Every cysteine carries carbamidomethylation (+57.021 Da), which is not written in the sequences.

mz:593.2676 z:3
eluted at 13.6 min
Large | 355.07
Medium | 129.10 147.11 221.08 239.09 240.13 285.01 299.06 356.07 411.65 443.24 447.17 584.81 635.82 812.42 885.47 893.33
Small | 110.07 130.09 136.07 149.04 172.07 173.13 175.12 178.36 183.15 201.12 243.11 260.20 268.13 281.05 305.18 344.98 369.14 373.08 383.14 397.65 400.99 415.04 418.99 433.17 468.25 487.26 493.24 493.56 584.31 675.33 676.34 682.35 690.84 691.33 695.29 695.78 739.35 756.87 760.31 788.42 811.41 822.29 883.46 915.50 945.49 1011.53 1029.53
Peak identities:
147.11	y1
260.20	y2
675.33	y6
788.42	y7
885.47	y8
443.24	y8^2
383.14	b7^2
822.29	b8
411.65	b8^2
893.33	b9
447.17	b9^2
695.29	b14^2
129.10	y1-H2O
130.09	y1-NH3
110.07	imm H
Best match: AGSHDCHGAPLGNDEIK
Estimated confidence: near certain
PTMs: only the fixed ones
Chemical formula: C72H112N24O27S
Calculated monoisotopic mass: 1776.7849 Da
Mass error: -2.2 ppm
Matched intensity: 21%
Bond coverage: 8 of 16
Precursor neutral mass: 1776.781 Da
Residues the ladder does not order: A1-H7, G12-D14

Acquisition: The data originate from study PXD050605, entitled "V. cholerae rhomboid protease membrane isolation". The biological material was derived from Vibrio cholerae O1 biovar El Tor str. N16961. Recorded for this sample: strain: N16961; material: membrane fraction; fraction: gel band 10. Digestion: trypsin. The mass spectrometer was Orbitrap Fusion Lumos.